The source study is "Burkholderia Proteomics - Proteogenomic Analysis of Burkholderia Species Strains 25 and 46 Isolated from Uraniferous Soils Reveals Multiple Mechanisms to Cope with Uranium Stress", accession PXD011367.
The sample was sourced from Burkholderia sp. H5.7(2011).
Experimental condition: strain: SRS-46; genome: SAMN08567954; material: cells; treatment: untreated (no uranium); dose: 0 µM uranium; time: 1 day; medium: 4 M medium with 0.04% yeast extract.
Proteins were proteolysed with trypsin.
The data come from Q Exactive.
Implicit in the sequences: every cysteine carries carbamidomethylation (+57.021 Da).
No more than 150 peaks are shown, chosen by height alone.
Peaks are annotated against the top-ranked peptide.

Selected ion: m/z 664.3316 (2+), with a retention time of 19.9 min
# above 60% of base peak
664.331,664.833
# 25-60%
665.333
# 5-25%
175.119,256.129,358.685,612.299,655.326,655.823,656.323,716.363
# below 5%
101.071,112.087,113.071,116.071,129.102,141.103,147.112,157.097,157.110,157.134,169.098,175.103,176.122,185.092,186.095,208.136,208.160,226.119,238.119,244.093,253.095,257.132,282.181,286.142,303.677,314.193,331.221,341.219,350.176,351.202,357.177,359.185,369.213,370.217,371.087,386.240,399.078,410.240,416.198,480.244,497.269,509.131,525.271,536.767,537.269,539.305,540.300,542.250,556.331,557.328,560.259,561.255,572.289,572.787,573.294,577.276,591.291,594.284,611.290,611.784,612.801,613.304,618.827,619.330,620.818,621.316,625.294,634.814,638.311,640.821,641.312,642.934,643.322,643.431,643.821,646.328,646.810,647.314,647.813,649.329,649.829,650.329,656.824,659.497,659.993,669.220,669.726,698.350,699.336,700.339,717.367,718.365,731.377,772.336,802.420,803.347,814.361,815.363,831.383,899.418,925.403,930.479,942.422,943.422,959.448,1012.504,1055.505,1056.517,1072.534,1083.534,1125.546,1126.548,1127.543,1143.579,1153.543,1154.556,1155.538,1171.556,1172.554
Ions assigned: 175.119: y1 | 331.221: y2 | 556.331: y4 | 716.363: y5 | 358.685: y5^2+ | 831.383: y6 | 416.198: y6^2+ | 959.448: y7 | 1072.534: y8 | 536.767: y8^2+ | 1143.579: y9 | 572.289: y9^2+ | 620.818: y10^2+ | 185.092: b2 | 256.129: b3 | 369.213: b4 | 497.269: b5 | 612.299: b6 | 772.336: b7 | 1153.543: b10 | 577.276: b10^2+ | 157.110: y1-H2O | 314.193: y2-NH3 | 539.305: y4-NH3 | 699.336: y5-NH3 | 814.361: y6-NH3 | 942.422: y7-NH3 | 1055.505: y8-NH3 | 1126.548: y9-NH3 | 238.119: b3-H2O | 351.202: b4-H2O | 480.244: b5-NH3 | 594.284: b6-H2O | 157.097: a2 | 341.219: a4 | 1125.546: a10 | 655.326: p-H2O^2+ | 655.823: p-NH3^2+ | 664.331: p^2+ | 141.103: int PA-CO | 169.098: int PA | 226.119: int PQ | 244.093: int QD | 282.181: int PAL | 357.177: int LQD | 410.240: int PALQ | 525.271: int PALQD | 542.250: int CPQR | 101.071: immonium Q | 112.087: immonium R-NH3 | 176.122: y1 isotope | 186.095: b2 isotope | 257.132: b3 isotope | 359.185: y5^2+ isotope | 370.217: b4 isotope | 537.269: y8^2+ isotope | 572.787: y9^2+ isotope | 573.294: y9^2+ 2nd isotope | 613.304: b6 isotope | 621.316: y10^2+ isotope | 656.323: p-NH3^2+ isotope | 656.824: p-NH3^2+ 2nd isotope | 664.833: p^2+ isotope | 665.333: p^2+ 2nd isotope | 700.339: y5-NH3 isotope | 717.367: y5 isotope | 718.365: y5 2nd isotope | 815.363: y6-NH3 isotope | 943.422: y7-NH3 isotope | 1056.517: y8-NH3 isotope | 1127.543: y9-NH3 isotope | 1154.556: b10 isotope
Rank 1: SPALQDCPQRR - 99%
Calculated monoisotopic mass: 1326.6463 Da | Precursor error: +1.8 ppm | Share of listed intensity explained: 89% | Bond coverage: 9 of 10 | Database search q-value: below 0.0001 | Neutral mass: 1326.649 Da